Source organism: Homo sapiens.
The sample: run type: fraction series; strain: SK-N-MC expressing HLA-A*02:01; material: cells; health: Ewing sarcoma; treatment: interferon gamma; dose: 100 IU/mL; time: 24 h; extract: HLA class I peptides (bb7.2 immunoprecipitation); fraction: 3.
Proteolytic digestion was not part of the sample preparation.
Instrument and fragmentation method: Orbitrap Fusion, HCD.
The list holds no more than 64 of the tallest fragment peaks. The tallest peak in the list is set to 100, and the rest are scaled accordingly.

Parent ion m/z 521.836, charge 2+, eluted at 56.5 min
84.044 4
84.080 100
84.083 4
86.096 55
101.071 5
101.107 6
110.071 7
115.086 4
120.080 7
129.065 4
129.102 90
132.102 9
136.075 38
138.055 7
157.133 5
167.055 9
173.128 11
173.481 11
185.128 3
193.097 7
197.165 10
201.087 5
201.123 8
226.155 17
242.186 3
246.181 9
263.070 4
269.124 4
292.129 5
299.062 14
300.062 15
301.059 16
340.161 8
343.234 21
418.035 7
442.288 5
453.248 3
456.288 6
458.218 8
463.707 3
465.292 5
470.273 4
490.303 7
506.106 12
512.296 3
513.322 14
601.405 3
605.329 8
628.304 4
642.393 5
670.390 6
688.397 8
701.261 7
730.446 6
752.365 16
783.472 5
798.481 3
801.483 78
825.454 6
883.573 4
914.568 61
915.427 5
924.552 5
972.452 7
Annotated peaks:
y(1) 132.102
y(5) 601.405
y(6) 730.446
y(7) 801.483
y(8) 914.568
b(2) 242.186
b(7) 798.481
b(8)(2+) 456.288
y(7)-H2O 783.472
a(1) 101.107
precursor-NH3(2+) 513.322
internal LAER 470.273
Imm-E-H2O 84.044
Imm-K-NH3 84.080
Imm-L/I 86.096
Best candidate: KLAERISLI
Estimated confidence: 50%
Could also be: KIASIRELI (50%)
Neutral mass: 1041.657 Da
Likely interfering peptide: AGYM[+15.9949]DFPKV [z=2] - b(2) 129.065, y(2) 246.181, b(3) 292.129, y(3) 343.234, y(4) 490.303, y(5) 605.329, b(6) 701.261, y(6) 752.365, y(7) 915.427, y(8) 972.452